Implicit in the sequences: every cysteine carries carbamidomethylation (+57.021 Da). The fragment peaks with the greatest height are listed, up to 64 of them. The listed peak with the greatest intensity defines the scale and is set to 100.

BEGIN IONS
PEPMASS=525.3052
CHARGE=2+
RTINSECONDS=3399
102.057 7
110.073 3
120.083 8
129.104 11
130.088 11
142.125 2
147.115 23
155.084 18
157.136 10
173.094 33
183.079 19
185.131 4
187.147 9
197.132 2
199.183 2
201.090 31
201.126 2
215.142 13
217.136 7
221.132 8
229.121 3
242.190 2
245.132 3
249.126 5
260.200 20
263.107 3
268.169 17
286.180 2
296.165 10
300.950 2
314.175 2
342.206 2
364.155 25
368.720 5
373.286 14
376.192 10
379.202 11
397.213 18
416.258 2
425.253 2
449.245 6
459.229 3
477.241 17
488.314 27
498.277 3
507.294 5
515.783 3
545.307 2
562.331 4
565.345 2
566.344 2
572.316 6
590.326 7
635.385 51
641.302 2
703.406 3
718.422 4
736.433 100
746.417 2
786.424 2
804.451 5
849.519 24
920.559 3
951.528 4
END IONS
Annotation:
a1: 102.057
imm. F: 120.083
y1-H2O: 129.104
y1-NH3: 130.088
y1: 147.115
internal AI-CO: 157.136
a2: 173.094
b2-H2O: 183.079
internal AI: 185.131
internal IT-CO: 187.147
internal IT-H2O: 197.132
b2: 201.090
internal DL-CO: 201.126
internal IT: 215.142
internal TF-CO: 221.132
internal DL: 229.121
y2-H2O: 242.190
internal TF: 249.126
y2: 260.200
internal FD: 263.107
a3: 286.180
b3-H2O: 296.165
b3: 314.175
internal DLL: 342.206
internal TFD: 364.155
y6++: 368.720
y3: 373.286
internal FDL: 376.192
b4-H2O: 397.213
y7-H2O++: 416.258
internal ITFD: 477.241
y4: 488.314
y5: 635.385
y6-H2O: 718.422
y6: 736.433
y7: 849.519
y8: 920.559
First choice: EAITFDLLK
Estimated confidence: confident
Formula: C49H80N10O15
Bonds covered: 8 of 8
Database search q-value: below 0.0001
Taxon: Carnobacterium divergens
Observed mass: 1048.596 Da

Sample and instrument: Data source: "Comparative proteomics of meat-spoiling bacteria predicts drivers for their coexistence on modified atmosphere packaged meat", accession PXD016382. Sample conditions: material: bacterial cells; medium: meat simulation medium; time: exponential growth phase. The proteins were cleaved with trypsin. Spectra from Q Exactive HF-X, fragmentation method HCD.